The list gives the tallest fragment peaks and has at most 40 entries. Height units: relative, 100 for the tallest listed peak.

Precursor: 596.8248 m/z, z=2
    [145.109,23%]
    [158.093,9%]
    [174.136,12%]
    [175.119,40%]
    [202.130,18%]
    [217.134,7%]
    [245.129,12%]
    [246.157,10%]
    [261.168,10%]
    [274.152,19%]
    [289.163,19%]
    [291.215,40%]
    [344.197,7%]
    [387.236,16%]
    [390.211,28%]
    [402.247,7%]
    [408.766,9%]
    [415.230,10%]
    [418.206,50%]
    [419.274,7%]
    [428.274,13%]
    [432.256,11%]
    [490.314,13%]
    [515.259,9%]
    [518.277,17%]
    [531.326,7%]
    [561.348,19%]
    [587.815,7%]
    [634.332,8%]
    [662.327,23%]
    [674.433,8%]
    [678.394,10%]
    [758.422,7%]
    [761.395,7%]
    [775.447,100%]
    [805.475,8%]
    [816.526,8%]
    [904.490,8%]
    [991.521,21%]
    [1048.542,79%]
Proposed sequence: [+144.1021]-GSEPFVTGVR
Confidence in the match: near certain
Modified residues: an iTRAQ 4-plex tag on the N-terminus | Molecular formula: C50[13C]3H85N14[15N]O16 | Calculated monoisotopic mass: 1191.6370 Da | Matched intensity: 63% | Backbone bonds with an ion: 7 of 9 | Source protein: SEC24 homolog C, COPII coat complex component (Sec24c, G3X972) | Residues: 343-352
Labelled peaks: 175.119 y1 +R; 432.256 y4 +TGV; 531.326 y5 +V; 678.394 y6 +F; 775.447 y7 +P; 904.490 y8 +E; 991.521 y9 +S; 202.130 b1 +[+144.1021]-G; 289.163 b2 +S; 418.206 b3 +E; 515.259 b4 +P; 662.327 b5 +F; 761.395 b6 +V; 158.093 y1-NH3; 415.230 y4-NH3; 758.422 y7-NH3; 174.136 a1; 261.168 a2; 390.211 a3; 634.332 a5; 587.815 precursor-H2O^2; 217.134 PF-CO internal; 245.129 PF internal; 344.197 PFV internal; 145.109 whole tag

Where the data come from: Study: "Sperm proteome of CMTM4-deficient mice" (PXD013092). The sample under study is from Mus musculus. Sample details: material: sperm; itraq mix: Cmtm4 knockout and wild type. The digest was prepared with trypsin. Instrument | Q Exactive.